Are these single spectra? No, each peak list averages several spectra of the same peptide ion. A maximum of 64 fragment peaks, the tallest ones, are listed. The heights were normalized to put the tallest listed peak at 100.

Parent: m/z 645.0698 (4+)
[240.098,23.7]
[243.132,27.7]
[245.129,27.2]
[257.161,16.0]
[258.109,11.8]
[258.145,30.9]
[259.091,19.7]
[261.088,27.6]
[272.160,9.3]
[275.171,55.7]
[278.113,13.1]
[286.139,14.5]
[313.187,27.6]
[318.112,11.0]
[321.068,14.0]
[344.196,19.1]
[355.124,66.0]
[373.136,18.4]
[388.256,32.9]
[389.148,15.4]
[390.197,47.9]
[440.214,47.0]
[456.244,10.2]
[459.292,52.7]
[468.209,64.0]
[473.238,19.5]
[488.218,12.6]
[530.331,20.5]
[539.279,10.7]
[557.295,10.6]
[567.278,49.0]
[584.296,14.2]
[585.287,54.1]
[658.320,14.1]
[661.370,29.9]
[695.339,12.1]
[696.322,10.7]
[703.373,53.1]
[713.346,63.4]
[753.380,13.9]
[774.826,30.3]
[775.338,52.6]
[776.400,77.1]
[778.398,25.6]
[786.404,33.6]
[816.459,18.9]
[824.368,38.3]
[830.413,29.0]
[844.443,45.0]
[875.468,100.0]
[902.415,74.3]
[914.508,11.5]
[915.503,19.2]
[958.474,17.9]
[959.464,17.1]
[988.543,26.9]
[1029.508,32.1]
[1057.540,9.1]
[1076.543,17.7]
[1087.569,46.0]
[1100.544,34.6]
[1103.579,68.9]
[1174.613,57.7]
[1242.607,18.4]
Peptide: EQDLM[Oxidation]QPFVEGLADIVDMAAIQK - 99%
Intensity explained: 44%; Cleavages seen: 12 of 22; Order not shown by the fragments: E1-Q2, L4-L12, Q22-K23
Fragment ions: 875.47 = y8, 776.40 = y7, 1103.58 = y10, 355.12 = b3-H2O, 468.21 = b4-H2O, 1174.61 = y11, 275.17 = y2, 459.29 = y4, 388.26 = y3, 258.15 = y2-NH3, 661.37 = y6, 313.19 = internal AIQ, 988.54 = y9, 778.40 = y15-NH3(2+), 240.10 = b2-H2O, 530.33 = y5, 473.24 = internal PFVE, 344.20 = internal PFV, 373.14 = b3, 257.16 = y2-H2O, 389.15 = internal DMAA, 286.14 = internal VEG, 258.11 = b2, 318.11 = internal DMA

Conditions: Sample: Escherichia coli. Fragmentation | HCD.